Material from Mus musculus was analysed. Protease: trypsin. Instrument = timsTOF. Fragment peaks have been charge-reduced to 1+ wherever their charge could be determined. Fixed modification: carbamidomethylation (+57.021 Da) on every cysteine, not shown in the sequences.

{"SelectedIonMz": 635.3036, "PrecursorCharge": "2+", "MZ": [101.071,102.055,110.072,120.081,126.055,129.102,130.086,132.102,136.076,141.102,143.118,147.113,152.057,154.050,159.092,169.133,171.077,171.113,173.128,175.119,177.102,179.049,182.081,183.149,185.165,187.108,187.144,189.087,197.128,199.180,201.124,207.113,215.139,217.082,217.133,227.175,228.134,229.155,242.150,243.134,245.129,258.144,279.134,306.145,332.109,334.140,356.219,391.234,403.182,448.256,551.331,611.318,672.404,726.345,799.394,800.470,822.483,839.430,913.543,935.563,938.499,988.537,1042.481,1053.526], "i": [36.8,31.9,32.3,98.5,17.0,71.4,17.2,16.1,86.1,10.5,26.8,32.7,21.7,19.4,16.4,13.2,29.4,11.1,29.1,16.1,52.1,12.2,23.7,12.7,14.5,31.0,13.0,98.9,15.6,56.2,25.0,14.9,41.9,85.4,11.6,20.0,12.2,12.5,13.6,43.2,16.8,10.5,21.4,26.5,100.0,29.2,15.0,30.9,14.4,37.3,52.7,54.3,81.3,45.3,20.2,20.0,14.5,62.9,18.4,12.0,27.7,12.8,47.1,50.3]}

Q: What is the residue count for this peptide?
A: 11 residues long.

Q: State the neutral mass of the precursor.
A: It is 1268.593 Da, since (m/z − 1.00728) × 2 gives that value.

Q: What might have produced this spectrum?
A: SEDVLDYGPFK
Match probability: 0.99

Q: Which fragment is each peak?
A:
147.113: y1
391.234: y3
448.256: y4
611.318: y5
726.345: y6
839.430: y7
938.499: y8
1053.526: y9
217.082: b2
332.109: b3
129.102: y1-H2O
130.086: y1-NH3
189.087: a2
217.133: int. PF-CO
245.129: int. PF
102.055: imm E
120.081: imm F
136.076: imm Y

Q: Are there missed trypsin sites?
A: It has none.

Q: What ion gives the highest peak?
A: m/z 332.109, ion b3, the first 3 residues (SED), charge 1+.